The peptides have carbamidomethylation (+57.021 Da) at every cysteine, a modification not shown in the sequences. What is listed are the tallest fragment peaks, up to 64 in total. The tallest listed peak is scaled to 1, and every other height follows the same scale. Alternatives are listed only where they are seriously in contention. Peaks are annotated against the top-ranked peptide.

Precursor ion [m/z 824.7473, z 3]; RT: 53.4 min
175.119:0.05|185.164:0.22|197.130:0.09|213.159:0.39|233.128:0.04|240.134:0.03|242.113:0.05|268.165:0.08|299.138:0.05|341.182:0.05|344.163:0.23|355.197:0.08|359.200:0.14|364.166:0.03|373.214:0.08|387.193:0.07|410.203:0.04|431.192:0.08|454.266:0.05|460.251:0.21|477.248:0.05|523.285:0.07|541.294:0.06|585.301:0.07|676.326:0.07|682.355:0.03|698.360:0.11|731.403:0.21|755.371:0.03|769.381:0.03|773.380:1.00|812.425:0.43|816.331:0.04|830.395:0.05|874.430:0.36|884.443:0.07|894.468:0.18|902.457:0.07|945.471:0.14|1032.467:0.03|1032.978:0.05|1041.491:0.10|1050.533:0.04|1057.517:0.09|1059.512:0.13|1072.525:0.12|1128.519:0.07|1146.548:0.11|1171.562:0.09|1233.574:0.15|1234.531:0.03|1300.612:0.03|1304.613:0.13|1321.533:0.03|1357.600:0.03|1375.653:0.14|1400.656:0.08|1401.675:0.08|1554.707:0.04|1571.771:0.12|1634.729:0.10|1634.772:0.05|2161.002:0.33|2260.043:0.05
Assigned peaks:
175.119  y1
341.182  b6-NH3++
373.214  y3
460.251  y4
585.301  b5
731.403  y7
773.380  y13-H2O++
812.425  b7
894.468  y8
1041.491  b18-H2O++
1057.517  y9
1072.525  b9
1171.562  y10
1400.656  y12
Top hit: RELGEINPYTQNYYGTLSPTR
Confidence in the match: firm
Other possibilities: none close
PTMs: none | Formula: C109H166N30O36 | Calculated monoisotopic mass: 2471.2081 Da | Matched intensity: 38% | Bonds covered: 10 of 20 | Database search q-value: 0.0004 | Measured neutral mass: 2471.220 Da | Order taken from the database: R1-E5, I6-N7, P8-Y9, T10-Q11, G15-L17, P19-T20

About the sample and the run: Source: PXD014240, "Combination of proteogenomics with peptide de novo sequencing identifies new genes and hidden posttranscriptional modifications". This sample is of Sordaria macrospora origin. Experimental condition: strain: R19027 (wild type); genotype: wild type; genome: PRJNA391581; material: mycelium; time: 7 days; medium: BMM liquid medium; method: trypsin digestion, pH 8. Protease: trypsin.